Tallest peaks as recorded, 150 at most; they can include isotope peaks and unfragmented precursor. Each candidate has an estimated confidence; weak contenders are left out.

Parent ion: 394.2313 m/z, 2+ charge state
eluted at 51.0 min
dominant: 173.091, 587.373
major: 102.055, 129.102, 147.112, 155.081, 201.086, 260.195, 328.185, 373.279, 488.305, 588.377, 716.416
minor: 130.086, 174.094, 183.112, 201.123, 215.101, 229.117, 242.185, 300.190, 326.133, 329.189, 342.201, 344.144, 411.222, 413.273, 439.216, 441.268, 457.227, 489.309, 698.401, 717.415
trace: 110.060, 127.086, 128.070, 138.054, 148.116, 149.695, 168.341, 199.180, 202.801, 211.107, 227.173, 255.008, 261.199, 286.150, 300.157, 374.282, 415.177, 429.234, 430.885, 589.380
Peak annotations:
m/z 102.055: immonium E
m/z 129.102: y1-H2O
m/z 130.086: y1-NH3
m/z 147.112: y1
m/z 148.116: y1 M+1
m/z 173.091: a2
m/z 174.094: a2 M+1
m/z 199.180: int IL-CO
m/z 201.086: b2
m/z 201.123: int EV-CO
m/z 211.107: int EV-H2O
m/z 215.101: int VD
m/z 227.173: int IL
m/z 229.117: int EV
m/z 242.185: y2-H2O
m/z 260.195: y2
m/z 261.199: y2 M+1
m/z 300.157: b3
m/z 326.133: int EVD-H2O
m/z 328.185: int VDI
m/z 329.189: int VDI M+1
m/z 342.201: int DIL
m/z 344.144: int EVD
m/z 373.279: y3
m/z 374.282: y3 M+1
m/z 415.177: b4
m/z 441.268: int VDIL
m/z 457.227: int EVDI
m/z 488.305: y4
m/z 489.309: y4 M+1
m/z 587.373: y5
m/z 588.377: y5 M+1
m/z 589.380: y5 M+2
m/z 698.401: y6-H2O
m/z 716.416: y6
m/z 717.415: y6 M+1
Top candidate: AEVDILK
Posterior probability: 0.99
Elemental formula: C35H62N8O12; Mass error: -0.9 ppm; Bonds covered: 6 of 6; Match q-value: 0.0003; Precursor neutral mass: 786.448 Da

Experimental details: This one is from Blautia producta ATCC 27340 = DSM 2950. Proteolysis: trypsin. Fragmentation mode: HCD.